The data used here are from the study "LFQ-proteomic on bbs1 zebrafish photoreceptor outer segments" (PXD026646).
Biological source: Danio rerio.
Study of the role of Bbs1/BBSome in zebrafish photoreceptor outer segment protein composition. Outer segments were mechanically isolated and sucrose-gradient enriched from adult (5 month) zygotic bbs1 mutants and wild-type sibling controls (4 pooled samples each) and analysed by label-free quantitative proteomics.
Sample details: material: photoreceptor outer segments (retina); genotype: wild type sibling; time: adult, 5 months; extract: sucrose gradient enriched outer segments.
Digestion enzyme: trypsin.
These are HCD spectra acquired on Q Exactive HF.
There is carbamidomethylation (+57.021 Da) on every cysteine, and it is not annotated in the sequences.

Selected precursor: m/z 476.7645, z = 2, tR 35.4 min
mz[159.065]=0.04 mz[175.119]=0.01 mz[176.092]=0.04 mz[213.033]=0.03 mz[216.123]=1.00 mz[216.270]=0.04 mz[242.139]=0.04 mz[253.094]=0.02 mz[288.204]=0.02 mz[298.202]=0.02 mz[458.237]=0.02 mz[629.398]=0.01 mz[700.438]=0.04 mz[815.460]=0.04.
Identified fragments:
y7	815.460
y6	700.438
b2	253.094
y2	288.204
y1	175.119
y5	629.398
Possible identities:
- HDALVELR [90%]
PTMs: none
Monoisotopic mass: 951.5138 Da
Matched intensity: 11%
Protein's organism: Danio rerio